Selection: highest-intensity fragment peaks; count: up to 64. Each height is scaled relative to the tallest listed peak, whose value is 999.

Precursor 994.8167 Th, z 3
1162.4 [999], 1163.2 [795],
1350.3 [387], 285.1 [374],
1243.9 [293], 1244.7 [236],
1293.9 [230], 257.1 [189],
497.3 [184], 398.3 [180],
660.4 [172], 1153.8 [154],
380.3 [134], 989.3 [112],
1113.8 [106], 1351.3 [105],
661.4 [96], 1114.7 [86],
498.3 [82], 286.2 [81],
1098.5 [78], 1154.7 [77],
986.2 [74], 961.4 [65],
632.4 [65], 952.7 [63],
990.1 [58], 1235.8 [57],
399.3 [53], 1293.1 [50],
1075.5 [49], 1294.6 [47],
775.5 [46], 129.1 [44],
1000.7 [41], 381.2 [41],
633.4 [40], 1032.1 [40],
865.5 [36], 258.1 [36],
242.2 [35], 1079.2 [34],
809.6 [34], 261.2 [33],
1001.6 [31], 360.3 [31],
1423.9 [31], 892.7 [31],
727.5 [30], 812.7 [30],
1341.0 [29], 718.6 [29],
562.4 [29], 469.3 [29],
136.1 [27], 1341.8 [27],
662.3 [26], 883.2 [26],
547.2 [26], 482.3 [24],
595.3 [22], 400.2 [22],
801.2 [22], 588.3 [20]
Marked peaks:
y3 +GGK 261.2
y6 +GNR 588.3
y10 1075.5
y13^2 +SYK 727.5
y14^2 +F 801.2
y18^2 1000.7
y20^2 +PE 1113.8
y21^2 +P 1162.4
y22^2 +Y 1243.9
y23^2 +V 1293.1
b2 +HF 285.1
b3 +I 398.3
b4 +V 497.3
b5 +Y 660.4
y1-H2O 129.1
b3-H2O 380.3
a2 257.1
a4 469.3
precursor-H2O^3 989.3
imm(Y) 136.1
b3-H2O 13C 381.2
b4 13C 498.3
b5 13C 661.4
Best match: HFIVYPPESAIQFSYKDEENGNRGGK - strong, 90%
Calculated mass: 2981.4308 Da | Mass error: -0.8 ppm | Explained intensity: 49% | Cleavages seen: 11 of 25 | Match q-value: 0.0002 | Source protein: Rho GTPase-activating protein 21 (Arhgap21, Q6DFV3) | Protein positions: 72-97 | Taxon: Mus musculus | Precursor neutral mass: 2981.428 Da

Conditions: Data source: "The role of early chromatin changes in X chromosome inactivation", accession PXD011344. Taxonomy: Mus musculus. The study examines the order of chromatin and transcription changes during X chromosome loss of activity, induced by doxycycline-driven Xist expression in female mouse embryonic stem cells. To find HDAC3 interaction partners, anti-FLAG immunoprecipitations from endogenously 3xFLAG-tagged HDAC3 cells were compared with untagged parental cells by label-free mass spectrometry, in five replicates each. Experimental condition: strain: TX1072 female embryonic stem cell line or derived clone; material: embryonic stem cell nuclear extract; extract: anti-FLAG immunoprecipitation, on-bead digest. The sample was digested using trypsin. MS/MS on Orbitrap Fusion, fragmentation by HCD. Fragment tolerance: 0.5 m/z.